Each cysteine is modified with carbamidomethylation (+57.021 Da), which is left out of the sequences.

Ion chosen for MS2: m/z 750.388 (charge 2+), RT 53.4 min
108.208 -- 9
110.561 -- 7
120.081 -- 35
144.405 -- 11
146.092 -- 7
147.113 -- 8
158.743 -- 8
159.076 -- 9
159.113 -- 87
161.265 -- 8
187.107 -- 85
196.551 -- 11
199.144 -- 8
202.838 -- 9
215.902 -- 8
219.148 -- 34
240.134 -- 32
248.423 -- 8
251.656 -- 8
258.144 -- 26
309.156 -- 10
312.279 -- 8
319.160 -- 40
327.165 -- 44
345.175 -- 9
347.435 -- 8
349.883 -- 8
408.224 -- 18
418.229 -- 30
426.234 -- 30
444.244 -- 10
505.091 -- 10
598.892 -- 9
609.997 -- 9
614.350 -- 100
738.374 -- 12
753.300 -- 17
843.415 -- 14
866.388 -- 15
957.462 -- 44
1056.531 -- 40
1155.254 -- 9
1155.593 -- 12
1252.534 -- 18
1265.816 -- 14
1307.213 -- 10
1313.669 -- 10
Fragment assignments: 147.113 -> y1+ +K, 319.160 -> y3+ +GD, 418.229 -> y4+ +V, 614.350 -> y6+ +PV, 843.415 -> y8+ +ND, 957.462 -> y9+ +N, 1056.531 -> y10+ +V, 1155.593 -> y11+ +V, 1313.669 -> y13+ +AS, 187.107 -> b2+ +SV, 258.144 -> b3+ +A, 345.175 -> b4+ +S, 444.244 -> b5+ +V, 240.134 -> b3-H2O+, 327.165 -> b4-H2O+, 426.234 -> b5-H2O+, 159.113 -> a2+, 159.076 -> internal-AS, 199.144 -> internal-VV
Best candidate: SVASVVNNDPVVGDK 0.99
Molecular formula: C63H106N18O24
Explained intensity: 65%
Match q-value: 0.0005
Observed mass: 1498.761 Da
Specificity: one end was not made by the enzyme

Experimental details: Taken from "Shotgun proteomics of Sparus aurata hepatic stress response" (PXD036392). Taxon: Sparus aurata. Recorded for this sample: material: liver; trial: overcrowding; time: 54 days. The protease here was trypsin. Source instrument: Q Exactive.